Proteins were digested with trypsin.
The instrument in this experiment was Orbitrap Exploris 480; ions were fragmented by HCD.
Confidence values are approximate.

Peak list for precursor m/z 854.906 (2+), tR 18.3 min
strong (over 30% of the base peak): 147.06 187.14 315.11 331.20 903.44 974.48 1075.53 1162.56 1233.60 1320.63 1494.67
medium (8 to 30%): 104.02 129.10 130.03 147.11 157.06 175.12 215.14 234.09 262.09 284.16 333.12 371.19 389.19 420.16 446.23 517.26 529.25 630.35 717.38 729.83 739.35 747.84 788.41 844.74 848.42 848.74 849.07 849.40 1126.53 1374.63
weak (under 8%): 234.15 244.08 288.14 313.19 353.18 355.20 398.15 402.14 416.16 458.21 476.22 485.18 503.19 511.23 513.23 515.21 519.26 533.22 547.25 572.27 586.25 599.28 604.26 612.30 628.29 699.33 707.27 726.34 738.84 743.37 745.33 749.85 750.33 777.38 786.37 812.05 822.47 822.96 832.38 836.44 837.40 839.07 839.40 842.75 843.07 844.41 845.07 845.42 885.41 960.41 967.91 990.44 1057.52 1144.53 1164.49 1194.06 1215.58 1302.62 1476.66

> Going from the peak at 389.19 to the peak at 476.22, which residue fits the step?
Peak-to-peak difference 87.03; matches serine (S), residue mass 87.03.

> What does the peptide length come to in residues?
Its length is 17 residues.

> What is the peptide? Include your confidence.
{"TIC[Propionamide]SASTADASIADPSK": 0.90}

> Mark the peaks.
- y1-H2O, 129.10
- y1, 147.11
- a2, 187.14
- b2, 215.14
- int. C[Propionamide]S-CO, 234.09
- y2, 234.15
- int. C[Propionamide]S-H2O, 244.08
- int. C[Propionamide]S, 262.09
- int. IC[Propionamide], 288.14
- y3-H2O, 313.19
- int. C[Propionamide]SA-H2O, 315.11
- y3, 331.20
- int. C[Propionamide]SA, 333.12
- b3, 389.19
- int. C[Propionamide]SAS, 420.16
- y4, 446.23
- b4, 476.22
- y5, 517.26
- a5, 519.26
- b5-H2O, 529.25
- b5, 547.25
- y6, 630.35
- y7, 717.38
- y15-H2O^2, 738.84
- y15^2, 747.84
- y8, 788.41
- y9, 903.44
- y10, 974.48
- y11-H2O, 1057.52
- y11, 1075.53
- y12, 1162.56
- y13-H2O, 1215.58
- y13, 1233.60
- y14-H2O, 1302.62
- y14, 1320.63
- y15-H2O, 1476.66
- y15, 1494.67

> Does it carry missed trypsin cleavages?
No.

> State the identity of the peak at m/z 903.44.
Peak at m/z 903.44, assigned y9: the last 9 residues (DASIADPSK), charge 1+.

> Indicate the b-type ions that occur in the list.
b2, b3, b4 and b5.